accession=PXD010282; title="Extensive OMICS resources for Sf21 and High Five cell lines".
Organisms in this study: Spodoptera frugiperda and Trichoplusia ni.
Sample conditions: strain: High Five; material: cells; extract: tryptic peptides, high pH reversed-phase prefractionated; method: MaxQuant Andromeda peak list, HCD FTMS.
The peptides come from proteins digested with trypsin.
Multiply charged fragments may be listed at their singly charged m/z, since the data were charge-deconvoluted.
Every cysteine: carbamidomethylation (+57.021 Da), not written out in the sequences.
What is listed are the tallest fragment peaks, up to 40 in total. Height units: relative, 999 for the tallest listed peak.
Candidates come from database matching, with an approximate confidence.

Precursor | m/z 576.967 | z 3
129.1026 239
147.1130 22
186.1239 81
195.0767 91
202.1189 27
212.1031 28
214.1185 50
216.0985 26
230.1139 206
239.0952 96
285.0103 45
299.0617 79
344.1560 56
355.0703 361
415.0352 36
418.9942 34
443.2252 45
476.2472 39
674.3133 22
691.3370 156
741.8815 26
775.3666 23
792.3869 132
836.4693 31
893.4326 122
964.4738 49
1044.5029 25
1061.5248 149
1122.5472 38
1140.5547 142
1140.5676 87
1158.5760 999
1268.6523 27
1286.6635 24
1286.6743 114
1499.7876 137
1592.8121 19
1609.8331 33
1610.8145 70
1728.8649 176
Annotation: 129.1026 y1-H2O, 147.1130 y1, 186.1239 internal NV-CO, 202.1189 a2, 212.1031 b2-H2O, 214.1185 internal NV, 216.0985 internal TN, 230.1139 b2, 344.1560 b3, 443.2252 b4, 476.2472 y4, 674.3133 y6-NH3, 691.3370 y6, 741.8815 y14-NH3^2, 775.3666 y7-NH3, 792.3869 y7, 836.4693 b8, 893.4326 y8, 964.4738 y9, 1044.5029 y10-NH3, 1061.5248 y10, 1140.5676 y11-H2O, 1158.5760 y11, 1268.6523 y12-H2O, 1286.6743 y12, 1499.7876 y14, 1609.8331 y15-H2O, 1610.8145 y15-NH3
Proposed peptide: TQNVKPPATTNTNTNK, probability 0.99
Mods: none
Calculated monoisotopic mass: 1727.8802 Da
Intensity explained: 73%
Bonds covered: 11 of 15
Protein: 5'-3' exoribonuclease 1 (LOC113502334, A0A7E5WHN5)
Order not shown by the fragments: T1-Q2, N11-T12, N13-N15